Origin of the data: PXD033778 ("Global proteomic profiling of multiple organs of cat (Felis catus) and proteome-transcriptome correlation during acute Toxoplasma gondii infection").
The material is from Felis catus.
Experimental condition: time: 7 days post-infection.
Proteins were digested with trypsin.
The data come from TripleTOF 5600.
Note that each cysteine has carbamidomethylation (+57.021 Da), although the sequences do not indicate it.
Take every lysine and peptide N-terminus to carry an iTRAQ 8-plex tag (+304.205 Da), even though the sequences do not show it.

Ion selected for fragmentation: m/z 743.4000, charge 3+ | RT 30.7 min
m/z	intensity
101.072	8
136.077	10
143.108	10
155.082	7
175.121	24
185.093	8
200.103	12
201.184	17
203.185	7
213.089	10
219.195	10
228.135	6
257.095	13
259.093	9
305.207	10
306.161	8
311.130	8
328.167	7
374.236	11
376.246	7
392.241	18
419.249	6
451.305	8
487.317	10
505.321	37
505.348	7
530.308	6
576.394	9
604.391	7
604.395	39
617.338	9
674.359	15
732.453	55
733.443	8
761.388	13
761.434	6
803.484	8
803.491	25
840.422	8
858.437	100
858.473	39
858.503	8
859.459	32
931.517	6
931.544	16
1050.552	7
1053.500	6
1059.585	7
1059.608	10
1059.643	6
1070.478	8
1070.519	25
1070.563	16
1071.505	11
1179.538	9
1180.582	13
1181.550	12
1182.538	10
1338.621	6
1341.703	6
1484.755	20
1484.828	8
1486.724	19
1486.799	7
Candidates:
#1 SLVQAQQVPDPSGPPTFR (99%)
Mods: only the fixed ones | Formula: C92[13C]7H158N27[15N]O30 | Calculated monoisotopic mass: 2227.1904 Da | Mass error: -5.5 ppm | Matched intensity: 50% | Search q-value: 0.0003 | From protein: DH domain-containing protein (ARHGEF15, A0ABI8AKE6) | Protein positions: 729-746 | Taxon: Felis catus | Order not shown by the fragments: P9-D10, P14-F17
Peak assignments: int(GP) 155.082 | y1 175.121 | int(PS) 185.093 | int(QA) 200.103 | int(VQ) 228.135 | b1 392.241 | b2-H2O 487.317 | b2 505.321 | a3 576.394 | b3 604.395 | y5 617.338 | y6 674.359 | b4 732.453 | y7 761.388 | b5 803.491 | y8-H2O 840.422 | y8 858.437 | b6 931.544 | y10-NH3 1053.500 | b7 1059.608 | y10 1070.519